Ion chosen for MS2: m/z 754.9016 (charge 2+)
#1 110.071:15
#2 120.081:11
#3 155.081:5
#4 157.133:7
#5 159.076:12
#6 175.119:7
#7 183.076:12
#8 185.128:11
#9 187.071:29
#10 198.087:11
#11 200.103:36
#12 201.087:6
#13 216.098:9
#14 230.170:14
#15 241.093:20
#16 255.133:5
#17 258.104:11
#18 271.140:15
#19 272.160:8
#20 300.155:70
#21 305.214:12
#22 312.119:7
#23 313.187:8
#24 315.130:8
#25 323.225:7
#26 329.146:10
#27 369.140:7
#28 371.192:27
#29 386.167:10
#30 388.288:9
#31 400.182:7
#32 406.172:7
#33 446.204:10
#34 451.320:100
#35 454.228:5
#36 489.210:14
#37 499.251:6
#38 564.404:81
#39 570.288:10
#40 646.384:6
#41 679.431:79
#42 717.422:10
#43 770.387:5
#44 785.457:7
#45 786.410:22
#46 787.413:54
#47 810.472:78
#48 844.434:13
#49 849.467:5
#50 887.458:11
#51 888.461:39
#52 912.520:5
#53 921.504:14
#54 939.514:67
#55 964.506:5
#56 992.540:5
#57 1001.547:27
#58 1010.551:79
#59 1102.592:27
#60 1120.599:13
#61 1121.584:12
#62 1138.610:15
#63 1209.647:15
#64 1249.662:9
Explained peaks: internal-AI-CO at 157.133; a2 at 159.076; internal-AE-H2O at 183.076; internal-AI at 185.128; b2 at 187.071; internal-AQ at 200.103; internal-AE at 201.087; internal-AQA at 271.140; a3 at 272.160; b3 at 300.155; tag ion at 305.214; internal-IAQ at 313.187; internal-QAE at 329.146; b4 at 371.192; internal-AQAE at 400.182; y1 at 451.320; b5 at 499.251; y2 at 564.404; b6 at 570.288; y3 at 679.431; y4 at 810.472; y5-H2O at 921.504; y5 at 939.514; y6-H2O at 992.540; y6 at 1010.551; y7-H2O at 1120.599; y7-NH3 at 1121.584; y7 at 1138.610; y8 at 1209.647
Proposed peptides:
* DAIAQAEMDLK(+304.21) | 0.99
Modified residues: a TMTpro tag on K11
Monoisotopic mass: 1507.7877 Da
Error: +0.6 ppm
Source protein: Calcium uniporter protein (Mcu, A6K3V1)
Taxon: Rattus norvegicus
Neutral mass: 1507.789 Da
Order taken from the database: D1-A2

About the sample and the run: Species: Rattus norvegicus. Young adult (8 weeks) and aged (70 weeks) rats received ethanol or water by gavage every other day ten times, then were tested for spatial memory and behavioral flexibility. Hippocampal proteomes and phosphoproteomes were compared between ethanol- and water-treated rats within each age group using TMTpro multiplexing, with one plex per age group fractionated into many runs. Sample conditions: material: hippocampus; time: young adult (8 weeks old at start); tmt mix: ethanol gavage and water gavage rats; fraction: 8. Protease used: trypsin. Acquisition instrument: Q Exactive HF.